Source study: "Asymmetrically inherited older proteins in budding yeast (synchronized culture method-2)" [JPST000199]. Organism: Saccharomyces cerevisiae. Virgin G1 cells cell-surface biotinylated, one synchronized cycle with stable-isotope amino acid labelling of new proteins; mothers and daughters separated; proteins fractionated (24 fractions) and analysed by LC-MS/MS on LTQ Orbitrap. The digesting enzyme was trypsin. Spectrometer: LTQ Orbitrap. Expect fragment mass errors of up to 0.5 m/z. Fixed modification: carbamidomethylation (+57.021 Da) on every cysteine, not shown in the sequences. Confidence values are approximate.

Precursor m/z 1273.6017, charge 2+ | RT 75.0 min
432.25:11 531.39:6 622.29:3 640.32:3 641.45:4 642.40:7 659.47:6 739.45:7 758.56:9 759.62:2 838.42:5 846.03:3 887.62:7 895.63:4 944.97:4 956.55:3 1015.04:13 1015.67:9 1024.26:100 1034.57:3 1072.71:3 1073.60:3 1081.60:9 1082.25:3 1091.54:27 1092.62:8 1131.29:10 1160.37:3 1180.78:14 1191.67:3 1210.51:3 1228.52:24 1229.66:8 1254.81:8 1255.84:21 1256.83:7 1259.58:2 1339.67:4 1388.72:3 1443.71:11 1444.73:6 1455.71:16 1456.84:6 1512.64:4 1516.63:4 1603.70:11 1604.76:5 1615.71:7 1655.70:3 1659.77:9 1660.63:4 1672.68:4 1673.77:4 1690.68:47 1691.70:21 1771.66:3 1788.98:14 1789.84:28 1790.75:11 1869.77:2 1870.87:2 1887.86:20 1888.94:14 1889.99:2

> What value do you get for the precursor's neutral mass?
Result 2545.189 Da; calc: (m/z − 1.00728) × 2.

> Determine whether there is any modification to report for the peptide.
Modifications to report: none.

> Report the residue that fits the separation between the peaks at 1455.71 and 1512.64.
Subtraction gives 56.93, which matches the residue mass of glycine (G) (57.02).

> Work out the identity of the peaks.
432.25 y4; 531.39 y5 +V; 659.47 y6 +Q; 758.56 y7 +V; 887.62 y8 +E; 1034.57 y9 +F; 1091.54 y10 +G; 1228.52 y11 +H; 1443.71 y13 +SQ; 1603.70 y14 +C; 1690.68 y15 +S; 846.03 y15++; 1789.84 y16 +V; 895.63 y16++; 1888.94 y17 +V; 1024.26 y19++ +GT; 1081.60 y20++ +D; 1131.29 y21++ +V; 1180.78 y22++ +V; 1455.71 b14; 1512.64 b15 +G; 1659.77 b16 +F; 1788.98 b17 +E; 1887.86 b18 +V; 641.45 y6-H2O; 642.40 y6-NH3; 1339.67 y12-NH3; 1672.68 y15-H2O; 1015.04 y19-H2O++; 640.32 b7-H2O; 739.45 b8-H2O; 838.42 b9-H2O; 1869.77 b18-H2O; 759.62 y7 13C; 1092.62 y10 13C; 1229.66 y11 13C; 1444.73 y13 13C; 1456.84 b14 13C; 1604.76 y14 13C; 1660.63 b16 13C; 1691.70 y15 13C; 1790.75 y16 13C; 1889.99 y17 13C

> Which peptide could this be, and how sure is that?
* GEVVDGTVVSCSQHGFEVQVGPMK, confident, 99%

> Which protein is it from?
DNA-directed RNA polymerase II subunit RPB7 (RPB7, P34087), residues 84 to 107.